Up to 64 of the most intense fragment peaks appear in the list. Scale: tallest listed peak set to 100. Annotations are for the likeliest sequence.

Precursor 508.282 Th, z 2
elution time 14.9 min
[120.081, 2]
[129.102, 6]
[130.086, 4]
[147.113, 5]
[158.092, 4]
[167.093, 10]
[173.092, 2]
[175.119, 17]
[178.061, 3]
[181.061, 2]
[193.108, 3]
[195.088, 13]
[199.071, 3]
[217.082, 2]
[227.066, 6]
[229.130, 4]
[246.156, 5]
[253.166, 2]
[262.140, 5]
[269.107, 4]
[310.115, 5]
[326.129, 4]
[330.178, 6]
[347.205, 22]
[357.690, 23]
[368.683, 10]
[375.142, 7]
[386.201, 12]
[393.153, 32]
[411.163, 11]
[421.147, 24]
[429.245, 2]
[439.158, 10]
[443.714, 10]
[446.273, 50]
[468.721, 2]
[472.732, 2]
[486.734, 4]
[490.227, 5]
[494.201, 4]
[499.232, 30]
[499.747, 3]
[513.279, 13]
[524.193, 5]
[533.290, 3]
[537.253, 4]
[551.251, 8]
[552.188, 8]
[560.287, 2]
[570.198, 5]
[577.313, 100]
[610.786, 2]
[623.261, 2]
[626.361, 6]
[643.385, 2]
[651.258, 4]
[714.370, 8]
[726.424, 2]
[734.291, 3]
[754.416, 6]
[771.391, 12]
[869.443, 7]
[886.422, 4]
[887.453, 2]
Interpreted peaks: y1 = 147.113 | y2 = 262.140 | b4 = 513.279 | b5 = 626.361 | b6 = 754.416 | b7 = 869.443 | y1-H2O = 129.102 | y1-NH3 = 130.086 | b2-NH3 = 253.166 | a6 = 726.424
ID: LRQDLQDK - high
Modified residues: none; Molecular formula: C42H74N14O15; Theoretical neutral mass: 1014.5458 Da; Share of listed intensity explained: 10%; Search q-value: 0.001; Protein match: Nucleoprotein TPR (Tpr, F6ZDS4); Location: 1602-1609; Species: Mus musculus; Order taken from the database: L1-D4
Likely interfering peptide: EDGHMVTAR/2 at m/z 508.23, with y1 = 175.119 | y2 = 246.156 | y3 = 347.205 | b4 = 439.158 | y4 = 446.273 | b5 = 570.198 | y5 = 577.313 | y6 = 714.370 | y7 = 771.391 | y8 = 886.422

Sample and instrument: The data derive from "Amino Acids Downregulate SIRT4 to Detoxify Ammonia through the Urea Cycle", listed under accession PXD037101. Species sampled: Mus musculus. The study asks how amino acids regulate ammonia removal and shows that SIRT4 removes lysine carbamylation from ornithine transcarbamylase (OTC K307) to inactivate it. These two runs are carbamyl-lysine-enriched peptide analyses of mouse liver, used to screen for carbamylated proteins. Sample conditions: material: liver; extract: carbamyl-lysine peptide immunoenrichment. The proteins underwent trypsin digestion. Recorded with HCD fragmentation (instrument: Orbitrap Fusion Lumos).